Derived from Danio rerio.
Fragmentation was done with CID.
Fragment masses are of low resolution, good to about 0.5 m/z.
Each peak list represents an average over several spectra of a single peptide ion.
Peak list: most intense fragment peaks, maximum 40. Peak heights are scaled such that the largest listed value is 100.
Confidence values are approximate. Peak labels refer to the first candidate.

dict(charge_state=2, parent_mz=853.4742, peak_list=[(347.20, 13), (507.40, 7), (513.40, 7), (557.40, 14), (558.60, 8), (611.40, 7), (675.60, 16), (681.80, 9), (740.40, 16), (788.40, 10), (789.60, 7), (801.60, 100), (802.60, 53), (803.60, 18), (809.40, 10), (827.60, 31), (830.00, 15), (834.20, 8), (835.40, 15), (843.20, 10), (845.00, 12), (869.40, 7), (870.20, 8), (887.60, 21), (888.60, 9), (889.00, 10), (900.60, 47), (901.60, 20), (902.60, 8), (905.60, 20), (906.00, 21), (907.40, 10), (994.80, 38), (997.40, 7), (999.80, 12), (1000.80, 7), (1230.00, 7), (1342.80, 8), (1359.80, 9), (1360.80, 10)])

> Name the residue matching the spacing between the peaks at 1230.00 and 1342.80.
Observed 112.80, residue mass 113.08, matched to leucine or isoleucine (L/I).

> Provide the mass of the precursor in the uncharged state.
By the relation M = (m/z − 1.00728) × 2, M is 1704.934 Da.

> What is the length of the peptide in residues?
Residues: 15.

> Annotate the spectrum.
- 347.20: y3+
- 557.40: y5+
- 801.60: y7+
- 900.60: y8+
- 999.80: y9+
- 1230.00: y11+
- 1342.80: y12+
- 905.60: b8+
- 1359.80: b12+
- 788.40: b7-H2O+
- 887.60: b8-H2O+
- 802.60: y7+ 13C
- 888.60: b8-H2O+ 13C
- 901.60: y8+ 13C
- 1000.80: y9+ 13C

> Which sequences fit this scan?
EFSITEVVPFPISLK
How sure: confident, 99%

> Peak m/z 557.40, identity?
m/z 557.40 is assigned as y5+, that is, the last 5 residues (PISLK), charge 1+.

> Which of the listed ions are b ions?
b8 and b12.

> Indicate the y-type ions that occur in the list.
y3, y5, y7, y8, y9, y11 and y12.

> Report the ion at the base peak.
The annotation at m/z 801.60 is y7+, which stands for the last 7 residues (PFPISLK), charge 1+.